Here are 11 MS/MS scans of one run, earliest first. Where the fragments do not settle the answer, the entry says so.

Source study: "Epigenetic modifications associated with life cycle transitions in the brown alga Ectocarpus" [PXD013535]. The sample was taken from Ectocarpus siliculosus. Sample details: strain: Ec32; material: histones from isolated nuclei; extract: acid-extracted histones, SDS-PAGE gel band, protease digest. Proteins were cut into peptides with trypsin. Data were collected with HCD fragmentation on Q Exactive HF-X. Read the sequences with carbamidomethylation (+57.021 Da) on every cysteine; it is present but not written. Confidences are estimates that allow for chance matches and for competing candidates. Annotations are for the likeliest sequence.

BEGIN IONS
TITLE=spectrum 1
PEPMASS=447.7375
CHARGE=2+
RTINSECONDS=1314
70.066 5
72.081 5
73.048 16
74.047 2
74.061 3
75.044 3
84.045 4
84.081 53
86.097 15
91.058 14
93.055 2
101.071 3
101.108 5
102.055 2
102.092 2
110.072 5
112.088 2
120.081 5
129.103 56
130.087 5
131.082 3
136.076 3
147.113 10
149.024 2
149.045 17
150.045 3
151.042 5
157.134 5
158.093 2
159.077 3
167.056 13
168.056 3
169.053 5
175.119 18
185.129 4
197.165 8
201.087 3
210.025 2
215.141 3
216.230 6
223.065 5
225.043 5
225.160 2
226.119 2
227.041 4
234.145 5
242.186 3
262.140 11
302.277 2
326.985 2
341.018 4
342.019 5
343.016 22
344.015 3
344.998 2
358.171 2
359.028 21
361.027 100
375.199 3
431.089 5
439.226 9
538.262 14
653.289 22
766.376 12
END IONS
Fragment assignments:
175.119,y1+ +R
375.199,y3+ +AE
538.262,y4+ +Y
653.289,y5+ +D
766.376,y6+ +L
242.186,b2+ +KL
158.093,y1-NH3+
358.171,y3-NH3+
225.160,b2-NH3+
101.108,a1+
439.226,p-NH3++
84.045,Imm-E-H2O
84.081,Imm-K-NH3
86.097,Imm-L/I
102.055,Imm-E
112.088,Imm-R-NH3
136.076,Imm-Y
Candidate peptides:
1) KLDYAER, confident
Monoisotopic mass: 893.4607 Da
Precursor neutral mass: 893.460 Da

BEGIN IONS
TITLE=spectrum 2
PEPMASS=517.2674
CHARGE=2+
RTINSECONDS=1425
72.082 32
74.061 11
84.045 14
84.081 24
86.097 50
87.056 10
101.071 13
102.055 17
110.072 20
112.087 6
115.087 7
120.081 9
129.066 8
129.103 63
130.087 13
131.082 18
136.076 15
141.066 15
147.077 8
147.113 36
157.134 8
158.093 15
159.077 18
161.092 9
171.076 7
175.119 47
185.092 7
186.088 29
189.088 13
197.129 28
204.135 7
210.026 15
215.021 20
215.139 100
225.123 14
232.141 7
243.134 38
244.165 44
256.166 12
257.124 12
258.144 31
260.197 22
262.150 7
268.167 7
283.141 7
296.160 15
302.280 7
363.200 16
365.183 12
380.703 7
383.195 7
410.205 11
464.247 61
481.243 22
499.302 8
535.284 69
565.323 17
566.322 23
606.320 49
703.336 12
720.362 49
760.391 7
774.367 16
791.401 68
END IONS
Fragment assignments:
175.119,y1+ +R
262.150,y2+ +S
363.200,y3+ +T
464.247,y4+ +T
535.284,y5+ +A
606.320,y6+ +A
720.362,y7+ +N
791.401,y8+ +A
243.134,b2+ +EL
158.093,y1-NH3+
703.336,y7-NH3+
774.367,y8-NH3+
225.123,b2-H2O+
296.160,b3-H2O+
410.205,b4-H2O+
481.243,b5-H2O+
102.055,a1+
215.139,a2+
161.092,int. TS-CO
171.076,int. TS-H2O
186.088,int. AN
189.088,int. TS
257.124,int. ANA
74.061,Imm-T
84.045,Imm-E-H2O
86.097,Imm-L/I
87.056,Imm-N
112.087,Imm-R-NH3
Candidate peptides:
1) ELANAATTSR, confident
Monoisotopic mass: 1032.5200 Da
Precursor neutral mass: 1032.520 Da

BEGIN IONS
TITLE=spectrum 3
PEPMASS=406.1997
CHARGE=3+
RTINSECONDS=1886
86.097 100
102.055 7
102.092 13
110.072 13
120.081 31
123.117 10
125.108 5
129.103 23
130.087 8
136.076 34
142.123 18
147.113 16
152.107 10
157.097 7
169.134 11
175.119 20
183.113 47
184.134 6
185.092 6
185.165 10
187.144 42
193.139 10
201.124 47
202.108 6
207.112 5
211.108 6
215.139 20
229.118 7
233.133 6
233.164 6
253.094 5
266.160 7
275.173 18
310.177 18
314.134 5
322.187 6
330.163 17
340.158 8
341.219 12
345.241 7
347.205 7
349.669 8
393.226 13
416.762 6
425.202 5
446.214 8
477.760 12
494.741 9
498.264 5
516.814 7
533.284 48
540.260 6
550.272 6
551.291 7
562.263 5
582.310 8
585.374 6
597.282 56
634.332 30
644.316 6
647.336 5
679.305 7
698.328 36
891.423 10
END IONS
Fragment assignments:
147.113,y1+ +K
310.177,y2+ +Y
425.202,y3+ +D
562.263,y4+ +H
891.423,y7+ +SEL
446.214,y7++
494.741,y8++ +P
330.163,y8+++
229.118,b2+ +EV
129.103,y1-H2O+
130.087,y1-NH3+
211.108,b2-H2O+
102.055,a1+
201.124,a2+
314.134,int. PSE
679.305,int. PSELHD
86.097,Imm-L/I
110.072,Imm-H
136.076,Imm-Y
Candidate peptides:
1) EVPSELHDYK, confident
Monoisotopic mass: 1215.5772 Da
Precursor neutral mass: 1215.577 Da

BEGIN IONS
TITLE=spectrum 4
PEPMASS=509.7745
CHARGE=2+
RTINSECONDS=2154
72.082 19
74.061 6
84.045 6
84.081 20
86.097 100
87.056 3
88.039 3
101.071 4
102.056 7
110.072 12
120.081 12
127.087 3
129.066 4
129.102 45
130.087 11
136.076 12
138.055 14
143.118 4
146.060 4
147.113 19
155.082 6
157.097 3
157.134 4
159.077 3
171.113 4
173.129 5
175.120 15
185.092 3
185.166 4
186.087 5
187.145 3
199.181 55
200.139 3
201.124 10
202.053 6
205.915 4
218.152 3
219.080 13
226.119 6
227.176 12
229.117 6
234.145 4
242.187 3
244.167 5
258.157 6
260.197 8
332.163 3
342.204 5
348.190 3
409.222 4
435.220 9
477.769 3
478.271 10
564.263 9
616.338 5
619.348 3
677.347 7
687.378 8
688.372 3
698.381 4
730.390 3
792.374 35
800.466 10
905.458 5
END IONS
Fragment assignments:
147.113,y1+ +K
234.145,y2+ +S
348.190,y3+ +N
435.220,y4+ +S
564.263,y5+ +E
677.347,y6+ +I
792.374,y7+ +D
905.458,y8+ +I
227.176,b2+ +II
342.204,b3+ +D
129.102,y1-H2O+
130.087,y1-NH3+
199.181,a2+
201.124,int. ID-CO
229.117,int. ID
84.045,Imm-E-H2O
84.081,Imm-K-NH3
86.097,Imm-L/I
87.056,Imm-N
88.039,Imm-D
102.056,Imm-E
Candidate peptides:
1) IIDIESNSK, confident
Monoisotopic mass: 1017.5342 Da
Precursor neutral mass: 1017.534 Da

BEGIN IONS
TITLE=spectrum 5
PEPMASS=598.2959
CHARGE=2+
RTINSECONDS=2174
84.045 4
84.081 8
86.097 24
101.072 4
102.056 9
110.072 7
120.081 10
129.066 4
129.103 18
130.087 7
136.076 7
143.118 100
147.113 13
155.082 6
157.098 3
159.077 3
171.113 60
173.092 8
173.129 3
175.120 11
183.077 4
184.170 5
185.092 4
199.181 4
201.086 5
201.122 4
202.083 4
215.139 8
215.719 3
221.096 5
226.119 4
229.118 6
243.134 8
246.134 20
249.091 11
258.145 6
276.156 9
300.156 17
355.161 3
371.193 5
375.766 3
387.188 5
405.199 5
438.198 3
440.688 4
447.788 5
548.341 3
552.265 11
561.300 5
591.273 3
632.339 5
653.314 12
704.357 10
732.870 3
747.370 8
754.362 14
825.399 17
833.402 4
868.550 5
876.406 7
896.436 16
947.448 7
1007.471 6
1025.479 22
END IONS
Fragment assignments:
147.113,y1+ +K
276.156,y2+ +E
405.199,y3+ +E
552.265,y4+ +F
653.314,y5+ +T
754.362,y6+ +T
825.399,y7+ +A
896.436,y8+ +A
1025.479,y9+ +E
171.113,b2+ +AV
300.156,b3+ +E
371.193,b4+ +A
129.103,y1-H2O+
130.087,y1-NH3+
258.145,y2-H2O+
387.188,y3-H2O+
1007.471,y9-H2O+
143.118,a2+
155.082,int. AT-H2O
173.092,int. AT
183.077,int. EA-H2O
201.086,int. EA
201.122,int. VE-CO
229.118,int. VE
84.045,Imm-E-H2O
84.081,Imm-K-NH3
102.056,Imm-E
120.081,Imm-F
Candidate peptides:
1) AVEAATTFEEK, confident
Monoisotopic mass: 1194.5768 Da
Precursor neutral mass: 1194.577 Da

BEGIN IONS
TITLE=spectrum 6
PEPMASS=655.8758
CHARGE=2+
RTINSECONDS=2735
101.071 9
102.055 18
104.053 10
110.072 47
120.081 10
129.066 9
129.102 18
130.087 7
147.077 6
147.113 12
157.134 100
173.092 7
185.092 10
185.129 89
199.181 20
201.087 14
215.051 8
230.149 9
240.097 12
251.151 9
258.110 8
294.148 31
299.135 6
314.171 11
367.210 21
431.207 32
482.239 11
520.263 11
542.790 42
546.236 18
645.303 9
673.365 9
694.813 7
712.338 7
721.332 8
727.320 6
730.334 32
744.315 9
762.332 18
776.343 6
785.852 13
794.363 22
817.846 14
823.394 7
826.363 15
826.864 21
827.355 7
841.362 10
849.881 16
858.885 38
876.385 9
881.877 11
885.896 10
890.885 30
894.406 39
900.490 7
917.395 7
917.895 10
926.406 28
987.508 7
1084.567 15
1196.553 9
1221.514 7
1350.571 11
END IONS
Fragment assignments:
147.113,y1+ +K
673.365,y6+
900.490,y8+ +NI
987.508,y9+ +S
1084.567,y10+ +P
542.790,y10++
129.102,y1-H2O+
130.087,y1-NH3+
199.181,a2+
101.071,Imm-Q
Candidate peptides:
1) LLPSNIQNVNAK, probable
Monoisotopic mass: 1309.7354 Da
Precursor neutral mass: 1309.737 Da
Probably mixed in: LAEQAERFDEMVDHM[Oxidation]K [z=3] - b2+ 185.129, y2+ 294.148, b3+ 314.171, y3+ 431.207, y4+ 546.236, y5+ 645.303, y6+ 776.343

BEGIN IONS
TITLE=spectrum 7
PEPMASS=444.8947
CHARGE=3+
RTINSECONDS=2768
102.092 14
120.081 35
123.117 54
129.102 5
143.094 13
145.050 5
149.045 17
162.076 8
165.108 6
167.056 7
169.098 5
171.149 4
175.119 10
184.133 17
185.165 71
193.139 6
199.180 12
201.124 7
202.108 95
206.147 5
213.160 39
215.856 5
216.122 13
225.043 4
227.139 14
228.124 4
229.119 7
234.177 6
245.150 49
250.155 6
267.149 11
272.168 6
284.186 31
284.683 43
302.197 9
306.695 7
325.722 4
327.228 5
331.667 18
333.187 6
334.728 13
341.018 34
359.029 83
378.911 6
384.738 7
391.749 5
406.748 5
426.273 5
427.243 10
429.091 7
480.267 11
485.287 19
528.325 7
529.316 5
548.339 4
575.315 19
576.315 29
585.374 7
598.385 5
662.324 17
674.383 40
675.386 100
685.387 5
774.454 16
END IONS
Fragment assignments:
175.119,y1+ +R
480.267,y4+ +PHA
267.149,a2+
120.081,Imm-F
Candidate peptides:
1) FFLGTDTAPHAR, possible
Precursor neutral mass: 1331.662 Da

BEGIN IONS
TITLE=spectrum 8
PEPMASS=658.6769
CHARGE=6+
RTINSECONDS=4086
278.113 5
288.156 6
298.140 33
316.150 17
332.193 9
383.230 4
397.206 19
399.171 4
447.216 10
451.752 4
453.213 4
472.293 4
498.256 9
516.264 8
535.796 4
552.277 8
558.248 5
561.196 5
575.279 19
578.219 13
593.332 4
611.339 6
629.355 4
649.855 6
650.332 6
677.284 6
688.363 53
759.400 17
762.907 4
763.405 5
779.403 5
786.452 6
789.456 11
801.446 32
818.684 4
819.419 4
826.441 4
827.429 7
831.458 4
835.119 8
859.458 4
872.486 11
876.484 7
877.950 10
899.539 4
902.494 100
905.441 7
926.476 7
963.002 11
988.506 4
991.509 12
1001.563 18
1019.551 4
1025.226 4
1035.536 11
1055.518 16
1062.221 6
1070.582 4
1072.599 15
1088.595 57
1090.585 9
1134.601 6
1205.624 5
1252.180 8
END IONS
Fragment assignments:
826.441,y7+
762.907,y13++
827.429,y14++ +E
877.950,y15++ +T
963.002,y17++ +GL
1019.551,y18++ +I
1252.180,y23++
835.119,y23+++
578.219,b5+
677.284,b6+ +V
561.196,b5-NH3+
1055.518,b10-H2O+
763.405,y13++ 13C
Candidate peptides:
1) ADYNNVPTVVFSHPPIGTIGLTEEQAIKEHGEDKIK, probable
Monoisotopic mass: 3946.0112 Da
Precursor neutral mass: 3946.018 Da
Probably mixed in: DISVTLLQDGAGK [z=2] - b3+ 316.150, y4+ 332.193, b5+ 516.264, y6+ 575.279, b6+ 629.355, y7+ 688.363, y8+ 801.446, y9+ 902.494, y10+ 1001.563, y11+ 1088.595

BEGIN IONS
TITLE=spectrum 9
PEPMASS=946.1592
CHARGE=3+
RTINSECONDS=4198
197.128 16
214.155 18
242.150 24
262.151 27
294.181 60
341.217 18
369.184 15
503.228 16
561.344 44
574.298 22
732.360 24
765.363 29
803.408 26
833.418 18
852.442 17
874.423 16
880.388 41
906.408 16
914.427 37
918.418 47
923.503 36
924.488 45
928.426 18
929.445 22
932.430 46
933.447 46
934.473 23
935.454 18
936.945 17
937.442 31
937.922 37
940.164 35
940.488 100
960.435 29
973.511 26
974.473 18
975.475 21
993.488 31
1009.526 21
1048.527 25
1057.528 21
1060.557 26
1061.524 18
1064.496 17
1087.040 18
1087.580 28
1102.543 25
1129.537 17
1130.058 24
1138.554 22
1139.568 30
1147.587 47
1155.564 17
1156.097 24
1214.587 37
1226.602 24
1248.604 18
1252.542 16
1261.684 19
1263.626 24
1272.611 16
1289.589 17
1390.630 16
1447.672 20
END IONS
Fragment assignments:
294.181,y2+ +FK
197.128,y3++ +V
561.344,y5+ +PA
923.503,y8+ +AQY
1060.557,y9+ +H
1147.587,y10+ +S
574.298,y10++
973.511,y17++
242.150,b2+ +QL
341.217,b3+ +V
732.360,b14++
1138.554,b21++
803.408,b8-NH3+
1048.527,b20-NH3++
1130.058,b21-NH3++
1263.626,b24-NH3++
214.155,a2+
940.164,p-H2O+++
940.488,p-NH3+++
Candidate peptides:
1) QLVGEHGVAVTEQDLISHAQYPAVFK, probable
Monoisotopic mass: 2835.4555 Da
Precursor neutral mass: 2835.456 Da

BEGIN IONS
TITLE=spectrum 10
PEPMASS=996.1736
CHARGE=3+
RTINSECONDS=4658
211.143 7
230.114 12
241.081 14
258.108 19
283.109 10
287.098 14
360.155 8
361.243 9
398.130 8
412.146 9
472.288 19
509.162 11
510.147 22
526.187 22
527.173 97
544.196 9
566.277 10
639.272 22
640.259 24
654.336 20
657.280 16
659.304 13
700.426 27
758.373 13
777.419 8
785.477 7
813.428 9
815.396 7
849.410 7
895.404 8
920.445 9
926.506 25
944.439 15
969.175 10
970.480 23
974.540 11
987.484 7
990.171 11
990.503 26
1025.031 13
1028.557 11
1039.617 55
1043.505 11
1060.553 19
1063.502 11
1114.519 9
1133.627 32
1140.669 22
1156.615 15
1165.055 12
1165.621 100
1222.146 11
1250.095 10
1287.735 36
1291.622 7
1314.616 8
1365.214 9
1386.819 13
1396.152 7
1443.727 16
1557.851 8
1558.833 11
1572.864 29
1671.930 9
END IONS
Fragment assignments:
361.243,y3+ +TLK
700.426,y6+ +PLE
1039.617,y9+ +PNK
1140.669,y10+ +T
1287.735,y11+ +F
1386.819,y12+ +V
1572.864,y14+ +GE
1671.930,y15+ +V
1025.031,y18++ +TM[Oxidation]E
1060.553,y19++ +A
1165.621,y21++ +PI
1222.146,y22++ +L
1365.214,y25++ +GND
258.108,b2+ +QE
544.196,b5+ +GND
657.280,b6+ +L
1028.557,y19-CH4SO++
1133.627,y21-CH4SO++
1156.615,y21-H2O++
241.081,b2-NH3+
412.146,b4-NH3+
526.187,b5-H2O+
527.173,b5-NH3+
639.272,b6-H2O+
640.259,b6-NH3+
849.410,b8-H2O+
920.445,b9-H2O+
230.114,a2+
990.171,p-H2O+++
990.503,p-NH3+++
211.143,int. LP
287.098,int. GND
659.304,int. PIATM[Oxidation]E
Candidate peptides:
1) QEGNDLPIATM[Oxidation]EVGEVFTPNKPLETLK, confident
Monoisotopic mass: 2985.5005 Da
Precursor neutral mass: 2985.499 Da

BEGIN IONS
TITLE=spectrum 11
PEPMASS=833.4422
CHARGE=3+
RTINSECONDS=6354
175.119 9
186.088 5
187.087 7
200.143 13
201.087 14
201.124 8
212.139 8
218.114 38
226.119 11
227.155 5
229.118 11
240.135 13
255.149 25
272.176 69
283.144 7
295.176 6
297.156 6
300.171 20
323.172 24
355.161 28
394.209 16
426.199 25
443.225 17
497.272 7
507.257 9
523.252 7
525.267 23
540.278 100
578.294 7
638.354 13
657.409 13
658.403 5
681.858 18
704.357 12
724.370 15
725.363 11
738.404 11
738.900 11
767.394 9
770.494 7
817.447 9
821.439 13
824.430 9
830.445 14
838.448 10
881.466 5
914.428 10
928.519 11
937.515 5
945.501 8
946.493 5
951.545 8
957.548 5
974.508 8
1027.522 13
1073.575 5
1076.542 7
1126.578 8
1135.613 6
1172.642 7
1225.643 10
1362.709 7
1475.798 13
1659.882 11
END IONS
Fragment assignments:
175.119,y1+ +R
704.357,y6+
817.447,y7+ +L
945.501,y8+ +Q
1076.542,y9+ +M
881.466,y16++
1135.613,y21++
229.118,b2+ +VE
201.124,a2+
Candidate peptides:
1) VEVPALQVGTLDSLMQLSDDLVR, probable
Monoisotopic mass: 2497.3098 Da
Precursor neutral mass: 2497.305 Da